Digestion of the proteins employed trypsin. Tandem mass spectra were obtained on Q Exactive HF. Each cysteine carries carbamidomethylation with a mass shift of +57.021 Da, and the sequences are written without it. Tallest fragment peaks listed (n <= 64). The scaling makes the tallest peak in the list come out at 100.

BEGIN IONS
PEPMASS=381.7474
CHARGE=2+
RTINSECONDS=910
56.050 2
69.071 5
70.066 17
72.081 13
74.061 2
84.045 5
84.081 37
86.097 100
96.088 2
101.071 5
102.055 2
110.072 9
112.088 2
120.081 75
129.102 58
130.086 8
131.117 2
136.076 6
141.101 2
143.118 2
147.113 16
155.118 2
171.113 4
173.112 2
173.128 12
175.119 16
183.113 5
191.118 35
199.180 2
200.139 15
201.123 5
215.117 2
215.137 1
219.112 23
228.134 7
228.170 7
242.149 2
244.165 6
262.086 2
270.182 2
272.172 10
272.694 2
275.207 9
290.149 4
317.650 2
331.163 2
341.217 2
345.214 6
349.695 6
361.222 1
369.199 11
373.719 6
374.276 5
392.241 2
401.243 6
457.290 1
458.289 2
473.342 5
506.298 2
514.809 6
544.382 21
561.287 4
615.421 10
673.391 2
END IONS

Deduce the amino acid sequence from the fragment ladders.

Precursor m/z 381.7474 at 2+ works out to 761.480 Da neutral mass.

From a start of water plus a proton (19.018), the y ions read from the C-terminal end:
y1 147.113: +128.095 = K
y2 275.207: +128.094 = K
y3 374.276: +99.069 = V
y4 473.342: +99.066 = V
y5 544.382: +71.040 = A
y6 615.421: +71.039 = A
Remaining mass between the last y ion and MH+: 147.07 = F

b series, N-terminal residue first, counted from a proton (1.007):
b2 219.112: +218.105 = possibly A + F (order not shown)
b3 290.149: +71.037 = A

The peptide that matches is FAAVVKK, with a calculated mass of 761.480 Da.

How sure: 0.99
Matched peaks: 72.081 = immonium V, 84.081 = immonium K-NH3, 120.081 = immonium F, 129.102 = y1-H2O, 130.086 = y1-NH3, 147.113 = y1, 191.118 = a2, 219.112 = b2, 242.149 = AAV internal, 270.182 = AVV internal, 272.694 = y5++, 275.207 = y2, 290.149 = b3, 341.217 = AAVV internal, 374.276 = y3, 473.342 = y4, 544.382 = y5, 615.421 = y6